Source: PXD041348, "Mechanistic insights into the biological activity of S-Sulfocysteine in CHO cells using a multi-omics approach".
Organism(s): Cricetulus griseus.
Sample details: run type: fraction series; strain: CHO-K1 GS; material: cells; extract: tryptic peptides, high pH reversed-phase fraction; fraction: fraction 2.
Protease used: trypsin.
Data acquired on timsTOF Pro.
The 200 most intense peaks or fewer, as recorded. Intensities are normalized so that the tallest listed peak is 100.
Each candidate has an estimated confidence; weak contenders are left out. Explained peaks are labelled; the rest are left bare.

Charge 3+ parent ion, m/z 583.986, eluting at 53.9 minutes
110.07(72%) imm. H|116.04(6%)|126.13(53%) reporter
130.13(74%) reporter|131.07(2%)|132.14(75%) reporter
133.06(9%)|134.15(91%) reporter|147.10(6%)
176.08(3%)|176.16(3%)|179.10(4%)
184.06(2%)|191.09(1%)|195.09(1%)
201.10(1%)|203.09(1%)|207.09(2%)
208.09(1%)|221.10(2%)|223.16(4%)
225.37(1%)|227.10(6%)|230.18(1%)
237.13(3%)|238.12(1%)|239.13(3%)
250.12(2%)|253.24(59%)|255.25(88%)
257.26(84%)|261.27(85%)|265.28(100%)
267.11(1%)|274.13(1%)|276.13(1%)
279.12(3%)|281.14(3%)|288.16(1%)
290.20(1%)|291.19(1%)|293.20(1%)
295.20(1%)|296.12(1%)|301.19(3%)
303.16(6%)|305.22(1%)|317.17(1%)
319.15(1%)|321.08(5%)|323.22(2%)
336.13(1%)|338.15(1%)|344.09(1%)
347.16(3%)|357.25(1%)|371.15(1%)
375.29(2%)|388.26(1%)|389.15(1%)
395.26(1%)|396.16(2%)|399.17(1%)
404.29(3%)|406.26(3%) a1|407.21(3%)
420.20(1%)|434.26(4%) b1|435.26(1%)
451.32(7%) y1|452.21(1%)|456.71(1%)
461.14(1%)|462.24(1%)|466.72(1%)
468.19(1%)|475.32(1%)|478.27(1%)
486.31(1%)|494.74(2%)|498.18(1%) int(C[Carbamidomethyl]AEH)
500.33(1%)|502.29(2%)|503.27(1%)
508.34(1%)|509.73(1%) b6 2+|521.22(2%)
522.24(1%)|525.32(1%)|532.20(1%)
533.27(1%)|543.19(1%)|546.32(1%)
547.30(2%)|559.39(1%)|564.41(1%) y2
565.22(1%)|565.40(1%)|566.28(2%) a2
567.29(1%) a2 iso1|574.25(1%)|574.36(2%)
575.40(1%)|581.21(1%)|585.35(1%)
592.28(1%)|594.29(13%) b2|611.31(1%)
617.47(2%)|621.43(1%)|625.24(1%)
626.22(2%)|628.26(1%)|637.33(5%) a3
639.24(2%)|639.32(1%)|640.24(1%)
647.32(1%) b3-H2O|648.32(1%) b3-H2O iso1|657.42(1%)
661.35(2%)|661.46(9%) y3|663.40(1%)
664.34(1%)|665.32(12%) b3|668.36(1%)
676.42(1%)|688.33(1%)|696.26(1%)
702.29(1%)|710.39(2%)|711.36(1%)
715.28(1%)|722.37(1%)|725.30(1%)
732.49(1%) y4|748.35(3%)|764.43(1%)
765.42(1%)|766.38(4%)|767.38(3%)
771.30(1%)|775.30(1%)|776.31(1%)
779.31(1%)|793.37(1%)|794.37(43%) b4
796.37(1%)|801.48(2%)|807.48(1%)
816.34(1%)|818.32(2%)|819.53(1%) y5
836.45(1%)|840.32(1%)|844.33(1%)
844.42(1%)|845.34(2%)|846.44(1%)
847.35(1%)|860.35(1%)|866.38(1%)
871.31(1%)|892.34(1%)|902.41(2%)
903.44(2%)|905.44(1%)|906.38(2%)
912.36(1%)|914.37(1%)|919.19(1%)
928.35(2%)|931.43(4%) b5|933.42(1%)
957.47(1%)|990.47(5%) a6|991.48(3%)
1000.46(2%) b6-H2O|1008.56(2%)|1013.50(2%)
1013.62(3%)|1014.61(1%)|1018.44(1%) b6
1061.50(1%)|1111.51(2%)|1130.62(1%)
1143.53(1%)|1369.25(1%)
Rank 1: [TMTpro]-EC[Carbamidomethyl]AEHSAPIK[TMTpro] (prob. 99%)
Formula: C63[13C]14H126N16[15N]4O23S
Monoisotopic mass: 1748.9377 Da
Bonds covered: 9 of 9
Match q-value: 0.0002
Order taken from the database: none